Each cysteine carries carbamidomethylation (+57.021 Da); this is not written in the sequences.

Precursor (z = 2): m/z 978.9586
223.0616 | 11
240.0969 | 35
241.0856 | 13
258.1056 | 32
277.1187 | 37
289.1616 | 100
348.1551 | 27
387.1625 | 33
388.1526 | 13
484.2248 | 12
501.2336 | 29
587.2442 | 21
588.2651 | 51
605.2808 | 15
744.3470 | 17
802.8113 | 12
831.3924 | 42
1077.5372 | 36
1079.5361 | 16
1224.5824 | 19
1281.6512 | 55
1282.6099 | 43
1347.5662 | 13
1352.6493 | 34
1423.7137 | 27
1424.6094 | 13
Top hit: EQFEAAGFVFSGVSPDNR (near certain)
Modified residues: none
Chemical formula: C87H125N23O29
Calculated monoisotopic mass: 1955.9014 Da
Error: +0.7 ppm
Observed mass: 1955.903 Da
Stretches of unproven order: E1-Q2, F3-E4, A6-G7, V9-F10, G12-V13, P15-D16, N17-R18
Peak labels:
223.0616 | 11 ?
240.0969 | 35 b2-H2O
241.0856 | 13 b2-NH3
258.1056 | 32 b2
277.1187 | 37 internal-FE
289.1616 | 100 y2
348.1551 | 27 internal-FEA
387.1625 | 33 b3-H2O
388.1526 | 13 b3-NH3
484.2248 | 12 ?
501.2336 | 29 y4
587.2442 | 21 b5-H2O
588.2651 | 51 y5
605.2808 | 15 ?
744.3470 | 17 y7
802.8113 | 12 ?
831.3924 | 42 y8
1077.5372 | 36 y10
1079.5361 | 16 ?
1224.5824 | 19 y11
1281.6512 | 55 ?
1282.6099 | 43 ?
1347.5662 | 13 ?
1352.6493 | 34 y13
1423.7137 | 27 y14
1424.6094 | 13 ?

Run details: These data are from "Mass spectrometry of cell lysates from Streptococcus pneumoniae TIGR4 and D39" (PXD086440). The study's record names Streptococcus pneumoniae TIGR4 and Streptococcus pneumoniae D39. The sample: strain: D39; genotype: wild type; material: cell lysate; extract: size-exclusion fractions 4-5, >10 kDa, SDS-PAGE band. The enzyme used for digestion was trypsin. The instrument used was Q Exactive HF.